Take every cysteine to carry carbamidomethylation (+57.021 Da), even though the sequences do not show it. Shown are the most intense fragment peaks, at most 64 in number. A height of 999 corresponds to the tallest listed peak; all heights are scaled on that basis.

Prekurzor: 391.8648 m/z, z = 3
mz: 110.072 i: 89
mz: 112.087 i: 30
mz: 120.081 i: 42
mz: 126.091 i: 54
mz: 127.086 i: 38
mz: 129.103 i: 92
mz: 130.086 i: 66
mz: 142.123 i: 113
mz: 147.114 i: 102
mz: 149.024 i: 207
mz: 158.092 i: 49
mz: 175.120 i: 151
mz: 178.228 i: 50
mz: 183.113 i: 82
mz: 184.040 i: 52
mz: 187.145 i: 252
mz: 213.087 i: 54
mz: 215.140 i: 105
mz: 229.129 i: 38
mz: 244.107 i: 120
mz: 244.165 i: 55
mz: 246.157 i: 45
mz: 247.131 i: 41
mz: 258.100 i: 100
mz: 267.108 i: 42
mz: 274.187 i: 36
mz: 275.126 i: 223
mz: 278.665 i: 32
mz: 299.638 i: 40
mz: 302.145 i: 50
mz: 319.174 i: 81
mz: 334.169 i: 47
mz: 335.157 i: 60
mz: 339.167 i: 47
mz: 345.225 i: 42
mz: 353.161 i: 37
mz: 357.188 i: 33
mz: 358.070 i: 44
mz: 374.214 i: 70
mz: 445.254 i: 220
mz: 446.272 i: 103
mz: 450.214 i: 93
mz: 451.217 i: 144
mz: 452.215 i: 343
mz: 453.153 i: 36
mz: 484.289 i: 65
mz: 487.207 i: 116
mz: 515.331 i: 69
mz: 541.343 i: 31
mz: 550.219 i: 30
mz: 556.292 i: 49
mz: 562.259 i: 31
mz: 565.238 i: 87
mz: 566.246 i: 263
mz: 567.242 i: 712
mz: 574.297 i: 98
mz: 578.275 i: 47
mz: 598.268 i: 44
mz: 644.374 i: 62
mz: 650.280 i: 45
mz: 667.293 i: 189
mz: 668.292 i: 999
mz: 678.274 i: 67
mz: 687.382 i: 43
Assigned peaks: 175.120 (y1+), 246.157 (y2+), 374.214 (y3+), 445.254 (y4+), 574.297 (y5+), 687.382 (y6+), 275.126 (b2+), 487.207 (b4+), 244.107 (b4++), 158.092 (y1-NH3+), 229.129 (y2-NH3+), 357.188 (y3-NH3+), 556.292 (y5-H2O+), 247.131 (a2+), 110.072 (immonium H), 112.087 (immonium R-NH3)
Proposed peptides:
1. HHPDLEAQAR | 0.99
Modifications: none; Molecular formula: C49H76N18O16; Mass error: +3.3 ppm; Bond coverage: 7 of 9; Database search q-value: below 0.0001; Source protein: Neurosecretory protein VGF (Vgf, Q0VGU4); Taxon: Mus musculus; Measured neutral mass: 1172.573 Da; Residues whose order the peaks leave open: P3-D4

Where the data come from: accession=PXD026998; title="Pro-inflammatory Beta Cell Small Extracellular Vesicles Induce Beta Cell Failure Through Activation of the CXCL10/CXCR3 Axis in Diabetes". Organism: Mus musculus. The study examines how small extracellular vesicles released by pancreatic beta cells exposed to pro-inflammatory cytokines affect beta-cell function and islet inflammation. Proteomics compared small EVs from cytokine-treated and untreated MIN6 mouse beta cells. Experimental condition: strain: MIN6; material: small extracellular vesicles from beta cells. Digest: trypsin. The measurements used Orbitrap Fusion Lumos as the mass spectrometer and HCD for fragmentation.